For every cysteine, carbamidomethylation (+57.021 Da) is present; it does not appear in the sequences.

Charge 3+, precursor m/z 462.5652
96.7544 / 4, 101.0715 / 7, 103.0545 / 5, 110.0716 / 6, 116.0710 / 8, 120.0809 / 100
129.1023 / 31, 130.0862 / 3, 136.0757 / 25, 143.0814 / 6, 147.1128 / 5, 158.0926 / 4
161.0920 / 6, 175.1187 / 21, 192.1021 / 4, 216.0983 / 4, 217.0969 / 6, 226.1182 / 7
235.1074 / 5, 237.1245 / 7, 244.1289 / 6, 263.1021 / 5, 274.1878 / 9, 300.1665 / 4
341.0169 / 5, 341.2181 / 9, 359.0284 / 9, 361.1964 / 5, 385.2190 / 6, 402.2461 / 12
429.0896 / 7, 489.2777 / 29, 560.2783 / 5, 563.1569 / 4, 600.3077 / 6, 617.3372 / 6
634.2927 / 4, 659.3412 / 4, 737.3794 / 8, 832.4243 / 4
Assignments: imm Q (101.07); imm F (120.08); imm Y (136.08); y1-NH3 (158.09); y1 (175.12); internal TN (216.10); a2 (235.11); internal DK (244.13); b2 (263.10); y2 (274.19); y5-H2O^2 (300.17); y3-NH3 (385.22); y3 (402.25); y4 (489.28); y5-NH3 (600.31); y5 (617.34); y7 (832.42)
Candidate: FDKYTNQSQVR
Conf.: high
PTMs: none
Monoisotopic mass: 1384.6735 Da
Error: +0.2 ppm
Intensity explained: 62%
Cleavages seen: 7 of 10
Neutral mass: 1384.674 Da

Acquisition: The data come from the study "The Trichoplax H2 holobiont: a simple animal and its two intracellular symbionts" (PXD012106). The sample was sourced from Trichoplax sp. H2. Recorded for this sample: material: whole animals. Cleavage enzyme: trypsin. Measured on Q Exactive (HCD).